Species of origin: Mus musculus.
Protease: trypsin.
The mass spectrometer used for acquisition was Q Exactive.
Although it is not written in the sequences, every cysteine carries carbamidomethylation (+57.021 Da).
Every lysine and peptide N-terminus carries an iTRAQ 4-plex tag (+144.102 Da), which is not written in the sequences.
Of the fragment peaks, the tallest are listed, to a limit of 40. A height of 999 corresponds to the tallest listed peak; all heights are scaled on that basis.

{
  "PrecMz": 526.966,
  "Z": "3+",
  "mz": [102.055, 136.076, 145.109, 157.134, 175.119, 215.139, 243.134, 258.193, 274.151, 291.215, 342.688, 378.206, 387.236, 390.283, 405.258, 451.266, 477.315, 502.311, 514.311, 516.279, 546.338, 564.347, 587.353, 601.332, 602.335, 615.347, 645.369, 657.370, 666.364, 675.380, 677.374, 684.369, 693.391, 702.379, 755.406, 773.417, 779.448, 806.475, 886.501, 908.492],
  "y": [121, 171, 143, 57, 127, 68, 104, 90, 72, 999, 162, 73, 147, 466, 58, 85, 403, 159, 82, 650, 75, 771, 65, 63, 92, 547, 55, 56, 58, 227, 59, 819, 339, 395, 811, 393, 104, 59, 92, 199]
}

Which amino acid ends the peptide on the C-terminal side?
Lysine, symbol K.

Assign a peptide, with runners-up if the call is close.
IEEVSALESSVK, very high, 99%

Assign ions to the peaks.
102.055 -> imm E, 145.109 -> tag ion, 215.139 -> int LE-CO, 243.134 -> int LE, 258.193 -> b1, 291.215 -> y1, 387.236 -> b2, 390.283 -> y2, 477.315 -> y3, 516.279 -> b3, 546.338 -> y4-H2O, 564.347 -> y4, 587.353 -> a4, 615.347 -> b4, 675.380 -> y5-H2O, 684.369 -> b5-H2O, 693.391 -> y5, 702.379 -> b5, 755.406 -> b6-H2O, 773.417 -> b6, 806.475 -> y6, 886.501 -> b7

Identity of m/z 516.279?
mz=516.279; ion=b3; description=the first 3 residues (IEE), charge 1+

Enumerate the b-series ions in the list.
b1, b2, b3, b4, b5, b6 and b7.